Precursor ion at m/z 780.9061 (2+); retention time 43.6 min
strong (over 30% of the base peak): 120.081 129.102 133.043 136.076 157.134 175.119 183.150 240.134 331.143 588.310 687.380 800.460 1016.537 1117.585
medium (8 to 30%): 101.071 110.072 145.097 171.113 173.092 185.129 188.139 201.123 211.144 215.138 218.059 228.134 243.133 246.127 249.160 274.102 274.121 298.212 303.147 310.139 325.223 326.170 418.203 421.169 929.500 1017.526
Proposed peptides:
1. LGC(cam)LTSEIVGLQDR (high)
PTMs: carbamidomethylation on C3
Formula: C65H113N19O23S
Precursor error: -0.1 ppm
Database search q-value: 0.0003
Observed mass: 1559.798 Da
Order not fixed by the main ion series: L1-G2, G10-L11, Q12-D13
Fragment matches: 101.071 (imm. Q), 133.043 (imm. C(cam)), 171.113 (b(2)), 175.119 (y(1)), 303.147 (a(3)), 331.143 (b(3)), 418.203 (y(3)), 588.310 (y(5)), 687.380 (y(6)), 800.460 (y(7)), 929.500 (y(8)), 1016.537 (y(9)), 1117.585 (y(10))

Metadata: Biological source: Macrostomum lignano. Experimental condition: strain: DV1. Proteins were digested with trypsin. Spectra were recorded on Q Exactive using HCD fragmentation.